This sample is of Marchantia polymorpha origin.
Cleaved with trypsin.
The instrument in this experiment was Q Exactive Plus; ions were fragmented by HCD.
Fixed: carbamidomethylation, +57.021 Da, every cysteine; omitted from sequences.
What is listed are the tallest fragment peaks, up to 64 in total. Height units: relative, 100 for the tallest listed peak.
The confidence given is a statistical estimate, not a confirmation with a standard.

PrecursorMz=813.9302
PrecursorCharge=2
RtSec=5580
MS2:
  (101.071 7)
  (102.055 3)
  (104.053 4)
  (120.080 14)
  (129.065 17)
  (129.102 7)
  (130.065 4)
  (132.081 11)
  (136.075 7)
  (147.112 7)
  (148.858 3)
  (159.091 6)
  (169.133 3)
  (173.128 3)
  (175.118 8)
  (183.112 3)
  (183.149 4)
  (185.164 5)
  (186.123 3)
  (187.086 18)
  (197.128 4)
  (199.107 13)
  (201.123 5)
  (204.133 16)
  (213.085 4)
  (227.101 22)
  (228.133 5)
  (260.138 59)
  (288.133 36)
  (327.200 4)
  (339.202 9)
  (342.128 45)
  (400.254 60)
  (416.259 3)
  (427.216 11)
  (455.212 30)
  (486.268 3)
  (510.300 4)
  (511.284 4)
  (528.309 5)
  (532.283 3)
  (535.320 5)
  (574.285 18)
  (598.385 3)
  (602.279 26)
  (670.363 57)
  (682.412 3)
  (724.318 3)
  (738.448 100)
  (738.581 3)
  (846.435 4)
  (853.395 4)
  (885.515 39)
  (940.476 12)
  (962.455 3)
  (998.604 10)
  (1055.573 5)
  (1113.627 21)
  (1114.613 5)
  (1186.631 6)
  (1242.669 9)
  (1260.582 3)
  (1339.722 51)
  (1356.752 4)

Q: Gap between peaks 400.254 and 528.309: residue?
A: Difference 128.055, in line with glutamine (Q) (residue mass 128.059).

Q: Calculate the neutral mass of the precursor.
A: (m/z − 1.00728) × 2 = 1625.846 Da.

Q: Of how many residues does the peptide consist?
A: A total of 14 residues.

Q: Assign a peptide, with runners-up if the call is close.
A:
  TWPEDLFPLQPVGK	99%

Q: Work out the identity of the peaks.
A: 101.071 (immonium Q) | 102.055 (immonium E) | 120.080 (immonium F) | 129.102 (y1-H2O+) | 147.112 (y1+) | 159.091 (immonium W) | 169.133 (int PV-CO) | 186.123 (y2-H2O+) | 197.128 (int PV) | 199.107 (int PE-CO) | 204.133 (y2+) | 227.101 (int PE) | 260.138 (a2+) | 288.133 (b2+) | 339.202 (int PLQ) | 342.128 (int PED) | 400.254 (y4+) | 455.212 (int PEDL) | 486.268 (int FPLQ) | 511.284 (y5-NH3+) | 528.309 (y5+) | 535.320 (int PLQPV) | 602.279 (int PEDLF) | 670.363 (y12++) | 738.448 (y7+) | 885.515 (y8+) | 998.604 (y9+) | 1113.627 (y10+) | 1242.669 (y11+) | 1339.722 (y12+)

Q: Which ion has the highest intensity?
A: The identity of the m/z 738.448 peak is y7+: the last 7 residues (PLQPVGK), charge 1+.

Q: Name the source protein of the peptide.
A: Catalase (AXG93_1162s1230, A0A176WQ60), residues 325 to 338 (other genes whose proteins hold it: 1).

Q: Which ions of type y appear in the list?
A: y1, y2, y4, y5, y7, y8, y9, y10, y11 and y12.

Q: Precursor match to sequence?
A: +0.3 ppm, based on a calculated m/z of 813.9299.